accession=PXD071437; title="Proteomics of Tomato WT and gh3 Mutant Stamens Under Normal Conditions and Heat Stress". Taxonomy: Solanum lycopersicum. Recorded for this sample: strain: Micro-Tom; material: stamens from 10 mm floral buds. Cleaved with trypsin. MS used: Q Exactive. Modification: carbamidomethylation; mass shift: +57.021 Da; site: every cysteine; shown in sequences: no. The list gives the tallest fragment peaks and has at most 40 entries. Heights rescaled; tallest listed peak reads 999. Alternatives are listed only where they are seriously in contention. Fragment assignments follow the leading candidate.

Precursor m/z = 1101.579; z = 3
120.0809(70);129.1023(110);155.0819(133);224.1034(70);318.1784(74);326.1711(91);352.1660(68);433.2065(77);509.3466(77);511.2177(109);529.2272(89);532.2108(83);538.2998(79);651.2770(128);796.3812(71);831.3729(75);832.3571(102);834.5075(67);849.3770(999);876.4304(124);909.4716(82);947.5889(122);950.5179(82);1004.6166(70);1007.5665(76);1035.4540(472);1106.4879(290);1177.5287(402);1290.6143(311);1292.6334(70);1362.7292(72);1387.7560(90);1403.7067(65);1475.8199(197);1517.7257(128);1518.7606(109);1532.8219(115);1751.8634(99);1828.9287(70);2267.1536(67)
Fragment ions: [(129.1023, "y_1-H2O"), (155.0819, "b_2"), (224.1034, "b_3-H2O"), (318.1784, "y_3"), (326.1711, "int PDI"), (433.2065, "y_4"), (509.3466, "int PGILK"), (511.2177, "b_6-H2O"), (529.2272, "b_6"), (532.2108, "int PTSMD"), (651.2770, "y_6"), (796.3812, "b_9"), (831.3729, "y_8-H2O"), (832.3571, "y_8-NH3"), (849.3770, "y_8"), (909.4716, "b_10"), (950.5179, "b_20++"), (1035.4540, "y_9"), (1106.4879, "y_10"), (1177.5287, "y_11"), (1290.6143, "y_12"), (1362.7292, "b_14"), (1387.7560, "y_27++"), (1403.7067, "y_13"), (1475.8199, "b_15"), (1517.7257, "y_14"), (1532.8219, "b_16")]
Proposed sequence: GPSEASPGILKPDIIGPGVNILAAWPTSMDGNK
Match confidence: firm, 99%
Modifications: none | Formula: C147H236N38O46S | Monoisotopic mass: 3301.7017 Da | Intensity explained: 81% | Cleavages seen: 17 of 32 | Order not shown by the fragments: G1-P2, S3-S6, P7-I9, K11-I14, P17-V19, P26-T27, S28-M29, G31-K33